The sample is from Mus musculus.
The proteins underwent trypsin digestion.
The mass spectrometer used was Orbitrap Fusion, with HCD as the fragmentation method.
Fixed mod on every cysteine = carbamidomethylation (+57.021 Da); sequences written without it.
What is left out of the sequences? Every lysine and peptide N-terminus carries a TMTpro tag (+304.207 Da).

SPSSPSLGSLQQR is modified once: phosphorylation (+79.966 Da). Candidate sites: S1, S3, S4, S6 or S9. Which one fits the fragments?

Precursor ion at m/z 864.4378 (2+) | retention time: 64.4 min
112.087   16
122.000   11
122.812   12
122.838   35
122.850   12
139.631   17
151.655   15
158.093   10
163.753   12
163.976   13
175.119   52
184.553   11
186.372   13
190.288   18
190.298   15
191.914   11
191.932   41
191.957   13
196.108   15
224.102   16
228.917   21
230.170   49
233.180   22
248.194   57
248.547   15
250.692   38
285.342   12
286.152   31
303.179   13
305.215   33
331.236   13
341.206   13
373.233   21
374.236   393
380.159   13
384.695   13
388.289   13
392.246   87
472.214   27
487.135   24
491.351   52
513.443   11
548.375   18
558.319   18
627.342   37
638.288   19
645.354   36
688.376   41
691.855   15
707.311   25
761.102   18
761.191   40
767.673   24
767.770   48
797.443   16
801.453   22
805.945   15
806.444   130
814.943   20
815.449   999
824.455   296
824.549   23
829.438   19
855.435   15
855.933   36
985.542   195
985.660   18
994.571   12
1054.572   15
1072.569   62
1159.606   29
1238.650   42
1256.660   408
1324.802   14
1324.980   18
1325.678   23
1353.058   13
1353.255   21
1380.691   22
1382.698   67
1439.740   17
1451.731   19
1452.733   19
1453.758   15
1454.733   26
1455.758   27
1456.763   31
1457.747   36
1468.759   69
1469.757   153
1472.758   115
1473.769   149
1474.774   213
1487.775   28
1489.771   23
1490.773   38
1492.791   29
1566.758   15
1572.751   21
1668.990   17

On the basis of b1+ at 472.214, y11+ at 1159.606 and y12+ at 1256.660, the site that fits is S1, not S3. The modification must be on S1, not on S4, to fit y10+ at 1072.569, y11+ at 1159.606 and y12+ at 1256.660. Compatible with y9+ at 985.542, y10+ at 1072.569 and y12+ at 1256.660: S1. Not compatible: S6. Localized to S1: S[+79.9663]PSSPSLGSLQQR.

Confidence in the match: very strong
Ions assigned: immonium R-NH3 at 112.09; y1-NH3+ at 158.09; y1+ at 175.12; y2-NH3+ at 286.15; y2+ at 303.18; cleaved tag at 305.22; b1+ at 472.21; b3-H3PO4+ at 558.32; b3-H2O+ at 638.29; b4-H3PO4+ at 645.35; y6+ at 688.38; y7+ at 801.45; precursor-H3PO4++ at 815.45; b6-H3PO4+ at 829.44; precursor-H2O++ at 855.44; precursor-NH3++ at 855.93; y9+ at 985.54; y10-H2O+ at 1054.57; y10+ at 1072.57; y11+ at 1159.61; y12-H2O+ at 1238.65; y12+ at 1256.66; b12-H3PO4+ at 1455.76; b12-H3PO4+ iso1 at 1456.76